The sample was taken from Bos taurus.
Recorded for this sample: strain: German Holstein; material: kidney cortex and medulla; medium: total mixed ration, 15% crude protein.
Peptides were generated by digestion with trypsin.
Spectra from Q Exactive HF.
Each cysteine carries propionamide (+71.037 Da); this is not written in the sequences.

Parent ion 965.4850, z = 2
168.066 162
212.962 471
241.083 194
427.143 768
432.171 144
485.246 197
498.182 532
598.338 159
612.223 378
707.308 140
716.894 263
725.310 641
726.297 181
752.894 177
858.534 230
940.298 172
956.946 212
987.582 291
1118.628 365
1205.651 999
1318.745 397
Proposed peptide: (pyro)-QEEGANLSMEALQASLKK (high, 90%)
Formula: C81H136N22O30S | Calculated monoisotopic mass: 1928.9513 Da | Share of listed intensity explained: 73% | Bonds covered: 8 of 17 | From protein: Solute carrier family 22 member 6 (SLC22A6, Q864Z3) | Organism: Bos taurus | Measured neutral mass: 1928.955 Da | Order not fixed by the main ion series: Q1-E2, E3-G4, A11-K18
Peak labels: 241.08: b2 | 427.14: b4 | 498.18: b5 | 612.22: b6 | 707.31: b7-H2O | 716.89: y13^2 | 725.31: b7 | 858.53: y8 | 987.58: y9 | 1118.63: y10 | 1205.65: y11 | 1318.75: y12